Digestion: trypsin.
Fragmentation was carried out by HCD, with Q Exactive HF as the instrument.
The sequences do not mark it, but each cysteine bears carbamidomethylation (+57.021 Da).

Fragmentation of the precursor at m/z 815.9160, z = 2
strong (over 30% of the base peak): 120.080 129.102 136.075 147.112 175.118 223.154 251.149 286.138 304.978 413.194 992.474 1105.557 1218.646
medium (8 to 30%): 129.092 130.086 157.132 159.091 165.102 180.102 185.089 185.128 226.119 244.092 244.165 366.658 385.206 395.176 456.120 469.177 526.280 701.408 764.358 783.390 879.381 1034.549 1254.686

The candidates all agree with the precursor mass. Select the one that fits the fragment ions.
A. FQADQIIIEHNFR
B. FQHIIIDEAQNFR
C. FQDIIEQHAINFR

FQHIIIDEAQNFR, option B.

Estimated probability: 0.99
Peak labels: 175.118 [y1] | 764.358 [y6] | 879.381 [y7] | 992.474 [y8] | 1105.557 [y9] | 1218.646 [y10] | 413.194 [b3] | 526.280 [b4] | 395.176 [b3-H2O] | 223.154 [internal-HI-CO] | 251.149 [internal-HI] | 120.080 [F immonium]